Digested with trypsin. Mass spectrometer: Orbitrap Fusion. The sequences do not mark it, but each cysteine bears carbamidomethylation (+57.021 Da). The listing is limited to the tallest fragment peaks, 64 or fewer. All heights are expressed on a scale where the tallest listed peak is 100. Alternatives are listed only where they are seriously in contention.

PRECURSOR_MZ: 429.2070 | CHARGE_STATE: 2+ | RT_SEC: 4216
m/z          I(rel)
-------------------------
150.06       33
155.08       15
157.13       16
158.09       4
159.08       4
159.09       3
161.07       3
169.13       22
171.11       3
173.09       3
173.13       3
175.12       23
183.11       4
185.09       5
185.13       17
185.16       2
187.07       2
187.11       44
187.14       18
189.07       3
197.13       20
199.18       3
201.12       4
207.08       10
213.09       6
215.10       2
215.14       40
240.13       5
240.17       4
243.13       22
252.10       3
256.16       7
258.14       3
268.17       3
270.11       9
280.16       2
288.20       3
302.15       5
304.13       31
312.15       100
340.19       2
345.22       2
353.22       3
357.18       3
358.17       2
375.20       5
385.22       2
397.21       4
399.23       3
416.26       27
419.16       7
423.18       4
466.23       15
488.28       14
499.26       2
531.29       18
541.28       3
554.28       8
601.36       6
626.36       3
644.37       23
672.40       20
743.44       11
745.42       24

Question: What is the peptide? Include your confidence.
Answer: IEPVDPGM (0.99)

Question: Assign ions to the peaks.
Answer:
ion	m/z
y1	150.06
y2	207.08
y3	304.13
y4	419.16
b2	243.13
b3	340.19
b5	554.28
y2-H2O	189.07
a2	215.14
internal-DPG	270.11
internal-PVD	312.15
internal-PVDPG	466.23
Probably co-isolated: LAALLAER (2+), giving y1 175.12, b2 185.13, b3 256.16, y3 375.20, y4 488.28, y5 601.36, y6 672.40, y7 743.44